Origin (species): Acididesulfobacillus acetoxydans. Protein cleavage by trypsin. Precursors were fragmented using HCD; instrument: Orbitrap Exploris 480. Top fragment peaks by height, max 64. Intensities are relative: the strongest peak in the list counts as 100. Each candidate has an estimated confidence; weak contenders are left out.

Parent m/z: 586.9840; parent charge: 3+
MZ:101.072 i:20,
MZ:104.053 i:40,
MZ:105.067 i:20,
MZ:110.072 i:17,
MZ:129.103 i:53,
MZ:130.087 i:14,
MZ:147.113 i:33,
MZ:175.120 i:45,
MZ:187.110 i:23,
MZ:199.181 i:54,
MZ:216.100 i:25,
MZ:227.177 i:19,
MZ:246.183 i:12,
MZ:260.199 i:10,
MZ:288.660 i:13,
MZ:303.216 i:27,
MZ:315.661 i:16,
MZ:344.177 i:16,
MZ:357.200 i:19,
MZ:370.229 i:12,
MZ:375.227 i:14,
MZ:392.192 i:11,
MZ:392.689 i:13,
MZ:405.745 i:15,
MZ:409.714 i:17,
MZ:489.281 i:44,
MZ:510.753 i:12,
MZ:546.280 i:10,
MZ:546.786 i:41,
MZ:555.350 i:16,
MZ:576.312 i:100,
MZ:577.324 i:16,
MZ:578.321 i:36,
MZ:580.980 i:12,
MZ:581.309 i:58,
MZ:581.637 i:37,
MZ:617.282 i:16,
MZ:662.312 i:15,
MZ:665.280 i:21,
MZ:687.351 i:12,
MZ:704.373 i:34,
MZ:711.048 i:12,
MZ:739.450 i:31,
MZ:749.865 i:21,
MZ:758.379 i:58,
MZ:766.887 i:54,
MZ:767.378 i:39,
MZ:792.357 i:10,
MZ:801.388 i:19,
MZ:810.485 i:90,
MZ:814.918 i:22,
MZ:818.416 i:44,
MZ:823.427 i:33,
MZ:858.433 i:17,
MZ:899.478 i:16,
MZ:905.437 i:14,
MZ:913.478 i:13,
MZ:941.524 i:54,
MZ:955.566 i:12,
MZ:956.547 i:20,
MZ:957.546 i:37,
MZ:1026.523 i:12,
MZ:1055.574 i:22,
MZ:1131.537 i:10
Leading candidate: LLQRVEAMNQSGEKR
Confidence in the match: firm, 99%
Calculated mass: 1757.9207 Da
Intensity explained: 59%
Species: Acididesulfobacillus acetoxydans
Measured neutral mass: 1757.930 Da
Order taken from the database: Q3-E6, G12-E13
What each peak is: y1+ (175.120), y2+ (303.216), y4+ (489.281), y5+ (576.312), y5++ (288.660), y6+ (704.373), y7+ (818.416), y7++ (409.714), y9++ (510.753), y13++ (766.887), y14++ (823.427), b2+ (227.177), b6+ (739.450), b6++ (370.229), b7+ (810.485), b7++ (405.745), b8+ (941.524), b9+ (1055.574), y6-NH3+ (687.351), y6-NH3++ (344.177), y7-NH3+ (801.388), y10-H2O+ (1131.537), y13-NH3++ (758.379), y14-NH3++ (814.918), a2+ (199.181), p-H2O+++ (580.980), p-NH3+++ (581.309), int QS (216.100), Imm-Q (101.072), Imm-M (104.053)